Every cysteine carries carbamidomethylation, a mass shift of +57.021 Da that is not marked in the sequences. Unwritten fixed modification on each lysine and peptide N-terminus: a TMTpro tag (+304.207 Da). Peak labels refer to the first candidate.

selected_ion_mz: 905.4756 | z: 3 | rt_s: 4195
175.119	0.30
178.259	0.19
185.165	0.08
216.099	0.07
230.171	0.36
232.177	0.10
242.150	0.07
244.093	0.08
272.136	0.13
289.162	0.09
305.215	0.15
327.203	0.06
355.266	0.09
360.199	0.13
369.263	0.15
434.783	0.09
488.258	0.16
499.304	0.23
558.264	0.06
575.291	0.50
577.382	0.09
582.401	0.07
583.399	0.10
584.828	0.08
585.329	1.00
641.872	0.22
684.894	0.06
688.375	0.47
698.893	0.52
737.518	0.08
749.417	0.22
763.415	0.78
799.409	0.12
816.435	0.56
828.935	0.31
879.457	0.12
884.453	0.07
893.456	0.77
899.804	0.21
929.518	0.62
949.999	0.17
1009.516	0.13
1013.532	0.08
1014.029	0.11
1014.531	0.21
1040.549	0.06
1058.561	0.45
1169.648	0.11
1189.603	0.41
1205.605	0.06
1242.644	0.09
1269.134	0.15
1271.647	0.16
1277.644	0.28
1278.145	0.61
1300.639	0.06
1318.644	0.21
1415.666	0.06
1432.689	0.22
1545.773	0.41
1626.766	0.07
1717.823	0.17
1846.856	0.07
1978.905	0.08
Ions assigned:
175.119  y1 +R
289.162  y2 +N
360.199  y3 +A
488.258  y4 +Q
575.291  y5 +S
688.375  y6 +L
816.435  y7 +Q
929.518  y8 +I
1058.561  y9 +E
1189.603  y10 +M
1318.644  y11 +E
1432.689  y12 +N
1545.773  y13 +L
1717.823  y15 +GD
1846.856  y16 +E
737.518  b1 +K
369.263  b1²⁺
434.783  b2²⁺ +M
499.304  b3²⁺ +E
1169.648  b5 +GD
585.329  b5²⁺
641.872  b6²⁺ +L
698.893  b7²⁺ +N
763.415  b8²⁺ +E
828.935  b9²⁺ +M
893.456  b10²⁺ +E
949.999  b11²⁺ +I
1014.029  b12²⁺ +Q
272.136  y2-NH3
558.264  y5-NH3
799.409  y7-NH3
1040.549  y9-H2O
1300.639  y11-H2O
1415.666  y12-NH3
884.453  b10-H2O²⁺
899.804  precursor-NH3³⁺
216.099  internal SQ
242.150  internal IQ
244.093  internal NE
305.215  whole tag
1014.531  b12²⁺+i
Proposed sequence: KMEGDLNEMEIQLSQANR 99%
Calculated mass: 2713.4024 Da | Error: +0.9 ppm | Matched intensity: 76% | Bonds covered: 16 of 17 | Measured neutral mass: 2713.405 Da

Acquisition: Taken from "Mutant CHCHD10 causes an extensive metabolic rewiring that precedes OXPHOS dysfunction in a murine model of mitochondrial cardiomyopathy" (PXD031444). Organism: Mus musculus. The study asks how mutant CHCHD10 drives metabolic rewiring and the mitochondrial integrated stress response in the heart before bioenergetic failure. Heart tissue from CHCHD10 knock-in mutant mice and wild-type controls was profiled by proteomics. Sample details: material: heart. Digestion of the proteins employed trypsin. Fragmentation by HCD; spectra measured on Orbitrap Fusion Lumos.